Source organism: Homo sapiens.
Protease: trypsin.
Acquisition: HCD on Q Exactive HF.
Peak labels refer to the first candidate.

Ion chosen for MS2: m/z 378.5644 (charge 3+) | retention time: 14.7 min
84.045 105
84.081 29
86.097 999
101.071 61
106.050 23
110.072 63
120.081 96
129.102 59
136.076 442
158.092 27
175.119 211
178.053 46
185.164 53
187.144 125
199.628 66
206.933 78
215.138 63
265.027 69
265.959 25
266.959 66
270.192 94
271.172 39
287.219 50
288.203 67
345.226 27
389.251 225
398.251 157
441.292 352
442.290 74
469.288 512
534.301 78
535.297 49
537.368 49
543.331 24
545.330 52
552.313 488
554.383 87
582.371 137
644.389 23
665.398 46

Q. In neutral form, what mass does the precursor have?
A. Multiplying (m/z − 1.00728) by 3 gives a neutral mass of 1132.671 Da.

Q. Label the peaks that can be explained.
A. 84.045 Imm-Q-NH3, 86.097 Imm-L/I, 101.071 Imm-Q, 136.076 Imm-Y, 158.092 y(1)-NH3, 175.119 y(1), 187.144 internal TI-CO, 199.628 b(3)^2+, 215.138 internal TI, 270.192 b(2), 288.203 y(2), 389.251 y(3), 398.251 b(3), 441.292 a(4), 469.288 b(4), 534.301 y(4)-H2O, 552.313 y(4), 582.371 b(5), 665.398 y(5)

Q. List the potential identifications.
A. RLQALYTIR
Match confidence: confident

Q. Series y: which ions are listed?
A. y1, y2, y3, y4 and y5.

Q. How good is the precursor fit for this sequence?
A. Using the theoretical m/z of 378.5645, one obtains an error of -0.3 ppm.

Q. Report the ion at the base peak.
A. m/z: 86.097 | Ion: Imm-L/I | Description: the immonium ion of leucine or isoleucine